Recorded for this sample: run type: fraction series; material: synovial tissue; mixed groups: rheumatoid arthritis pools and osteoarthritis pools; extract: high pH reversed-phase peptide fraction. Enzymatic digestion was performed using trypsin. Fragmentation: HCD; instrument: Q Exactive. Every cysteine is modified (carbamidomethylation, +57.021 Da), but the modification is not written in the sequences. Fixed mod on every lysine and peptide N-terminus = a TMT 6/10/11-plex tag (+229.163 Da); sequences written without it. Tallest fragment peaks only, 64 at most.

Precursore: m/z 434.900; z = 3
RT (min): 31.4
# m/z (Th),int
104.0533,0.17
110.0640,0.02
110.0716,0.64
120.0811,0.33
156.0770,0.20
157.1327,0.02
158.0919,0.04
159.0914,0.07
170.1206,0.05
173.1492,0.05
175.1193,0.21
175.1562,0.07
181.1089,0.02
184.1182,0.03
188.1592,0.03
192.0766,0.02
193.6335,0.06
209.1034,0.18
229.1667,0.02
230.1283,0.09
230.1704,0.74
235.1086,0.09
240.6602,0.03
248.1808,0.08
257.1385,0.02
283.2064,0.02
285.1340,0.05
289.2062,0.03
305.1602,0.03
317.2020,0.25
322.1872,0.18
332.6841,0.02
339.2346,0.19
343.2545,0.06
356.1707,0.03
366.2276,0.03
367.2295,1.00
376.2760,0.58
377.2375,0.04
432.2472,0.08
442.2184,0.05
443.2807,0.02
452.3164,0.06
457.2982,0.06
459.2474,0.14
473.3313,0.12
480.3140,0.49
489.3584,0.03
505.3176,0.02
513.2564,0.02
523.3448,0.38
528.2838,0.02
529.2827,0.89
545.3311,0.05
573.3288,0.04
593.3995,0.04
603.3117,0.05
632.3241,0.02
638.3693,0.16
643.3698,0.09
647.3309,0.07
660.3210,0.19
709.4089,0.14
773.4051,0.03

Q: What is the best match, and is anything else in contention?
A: SPDMLAHFR
Estimated probability: 0.99
Could also be: none close

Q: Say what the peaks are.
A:
imm. M	104.05
imm. H	110.07
imm. F	120.08
y1-NH3	158.09
y1	175.12
y3 2+	230.13
cleaved tag	230.17
a1	289.21
y2-NH3	305.16
b1	317.20
y2	322.19
internal-AHF	356.17
y3-NH3	442.22
y3	459.25
y4-NH3	513.26
b3	529.28
a4	632.32
y5	643.37
b4	660.32
b5	773.41